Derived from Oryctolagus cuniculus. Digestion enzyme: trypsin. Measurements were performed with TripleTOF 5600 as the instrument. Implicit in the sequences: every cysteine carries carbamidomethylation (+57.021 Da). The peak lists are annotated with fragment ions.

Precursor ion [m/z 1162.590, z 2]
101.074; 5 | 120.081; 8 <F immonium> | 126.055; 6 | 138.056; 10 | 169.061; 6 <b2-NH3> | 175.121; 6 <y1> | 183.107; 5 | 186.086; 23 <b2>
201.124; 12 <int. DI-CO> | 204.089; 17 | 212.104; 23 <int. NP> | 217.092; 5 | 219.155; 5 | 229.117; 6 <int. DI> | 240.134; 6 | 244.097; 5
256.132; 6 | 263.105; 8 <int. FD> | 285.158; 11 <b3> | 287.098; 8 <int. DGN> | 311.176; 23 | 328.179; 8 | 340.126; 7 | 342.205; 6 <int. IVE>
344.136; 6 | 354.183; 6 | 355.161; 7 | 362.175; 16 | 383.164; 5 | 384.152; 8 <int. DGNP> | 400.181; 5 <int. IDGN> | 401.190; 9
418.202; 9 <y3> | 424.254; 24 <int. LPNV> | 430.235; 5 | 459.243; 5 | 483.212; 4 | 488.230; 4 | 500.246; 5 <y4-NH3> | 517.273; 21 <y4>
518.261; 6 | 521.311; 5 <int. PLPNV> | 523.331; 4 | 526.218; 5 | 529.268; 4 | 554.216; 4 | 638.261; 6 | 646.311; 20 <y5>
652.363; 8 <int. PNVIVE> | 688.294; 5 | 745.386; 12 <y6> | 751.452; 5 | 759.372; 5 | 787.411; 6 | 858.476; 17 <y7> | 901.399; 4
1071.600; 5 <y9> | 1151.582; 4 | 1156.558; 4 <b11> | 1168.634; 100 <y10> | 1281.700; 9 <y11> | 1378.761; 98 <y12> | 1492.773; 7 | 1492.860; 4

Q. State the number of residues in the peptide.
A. Residue count: 21.

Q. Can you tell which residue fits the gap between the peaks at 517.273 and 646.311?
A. For a gap of 129.038, the match is glutamate (E), with residue mass 129.043.

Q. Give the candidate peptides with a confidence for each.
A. GQVFDIDGNPLPNVIVEVQDR
Certainty: very likely
Other candidates: -

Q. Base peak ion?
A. The identity of the m/z 1168.634 peak is y10: the last 10 residues (PNVIVEVQDR), charge 1+.